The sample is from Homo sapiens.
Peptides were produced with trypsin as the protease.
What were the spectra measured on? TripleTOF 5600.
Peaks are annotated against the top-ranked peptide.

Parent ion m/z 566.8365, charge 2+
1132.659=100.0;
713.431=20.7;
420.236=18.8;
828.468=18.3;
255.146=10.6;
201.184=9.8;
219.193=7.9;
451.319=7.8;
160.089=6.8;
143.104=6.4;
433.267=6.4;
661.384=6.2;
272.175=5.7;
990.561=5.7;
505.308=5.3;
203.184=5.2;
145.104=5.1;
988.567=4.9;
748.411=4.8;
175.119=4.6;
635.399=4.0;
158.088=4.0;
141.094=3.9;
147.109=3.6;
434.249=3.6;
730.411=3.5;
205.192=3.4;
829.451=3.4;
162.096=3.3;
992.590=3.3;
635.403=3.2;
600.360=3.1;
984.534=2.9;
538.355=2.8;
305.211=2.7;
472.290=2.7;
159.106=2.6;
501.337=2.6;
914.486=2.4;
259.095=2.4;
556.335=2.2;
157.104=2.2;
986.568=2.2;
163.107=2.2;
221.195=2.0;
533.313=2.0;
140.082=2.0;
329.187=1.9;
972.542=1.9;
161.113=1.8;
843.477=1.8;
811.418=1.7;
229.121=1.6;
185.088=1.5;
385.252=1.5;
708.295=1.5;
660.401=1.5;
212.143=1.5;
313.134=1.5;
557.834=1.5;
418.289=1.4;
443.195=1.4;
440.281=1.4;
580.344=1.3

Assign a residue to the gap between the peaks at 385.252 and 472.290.
A difference of 87.038 is observed; it matches serine (S), residue mass 87.032.

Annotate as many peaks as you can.
175.119 y1
255.146 y2-17
272.175 y2
305.211 tag ion
385.252 y3
420.236 b1
472.290 y4
557.834 p-18^2+
661.384 b3
713.431 y6
730.411 b4-18
748.411 b4
843.477 b5-18
1132.659 p

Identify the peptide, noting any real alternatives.
(itraq8)-DIQSLPR [almost certain, 99%]